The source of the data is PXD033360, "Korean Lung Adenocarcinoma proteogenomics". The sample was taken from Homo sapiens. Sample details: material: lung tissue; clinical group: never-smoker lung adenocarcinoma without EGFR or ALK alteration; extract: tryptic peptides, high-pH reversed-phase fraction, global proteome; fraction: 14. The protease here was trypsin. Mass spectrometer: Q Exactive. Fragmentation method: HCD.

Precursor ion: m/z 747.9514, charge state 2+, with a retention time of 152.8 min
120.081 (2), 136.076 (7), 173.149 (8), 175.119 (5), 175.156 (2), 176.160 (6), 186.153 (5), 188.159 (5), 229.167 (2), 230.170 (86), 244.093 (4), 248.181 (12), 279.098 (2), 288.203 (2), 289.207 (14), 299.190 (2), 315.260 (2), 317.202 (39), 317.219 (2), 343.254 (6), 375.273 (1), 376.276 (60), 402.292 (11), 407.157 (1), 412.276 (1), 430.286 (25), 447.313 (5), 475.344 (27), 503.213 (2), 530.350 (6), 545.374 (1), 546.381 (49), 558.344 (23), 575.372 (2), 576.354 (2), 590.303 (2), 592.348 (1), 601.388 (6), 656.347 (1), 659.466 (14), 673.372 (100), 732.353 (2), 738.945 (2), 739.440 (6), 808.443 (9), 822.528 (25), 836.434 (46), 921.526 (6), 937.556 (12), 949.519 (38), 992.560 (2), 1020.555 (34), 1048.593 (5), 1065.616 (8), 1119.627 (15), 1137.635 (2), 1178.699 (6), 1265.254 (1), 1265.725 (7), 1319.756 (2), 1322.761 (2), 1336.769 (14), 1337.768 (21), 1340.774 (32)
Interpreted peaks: immonium Y at 136.076, whole tag at 230.170, internal QD at 244.093, internal DY at 279.098, a1 at 289.207, b1 at 317.202, y1 at 376.276, a2 at 402.292, internal QDY at 407.157, b2-H2O at 412.276, b2 at 430.286, y2 at 475.344, a3 at 530.350, y3 at 546.381, b3 at 558.344, b4-NH3 at 656.347, y4 at 659.466, b4 at 673.372, parent-H2O++ at 738.945, parent-NH3++ at 739.440, a5 at 808.443, y5 at 822.528, b5 at 836.434, a6 at 921.526, y6 at 937.556, b6 at 949.519, a7 at 992.560, b7 at 1020.555, y7-NH3 at 1048.593, y7 at 1065.616, b8 at 1119.627, y8 at 1178.699
Possible sequences:
  (tmt)-SLQDYIAVK(tmt) | 0.99
Mods: a TMT 6/10/11-plex tag on the N-terminus and a TMT 6/10/11-plex tag on K9
Calculated monoisotopic mass: 1493.8859 Da
Mass error: +1.6 ppm
Explained intensity: 81%
Backbone bonds with an ion: 8 of 8
Protein match: Small ribosomal subunit protein uS7 (RPS5, P46782)
Species: Homo sapiens
Precursor neutral mass: 1493.888 Da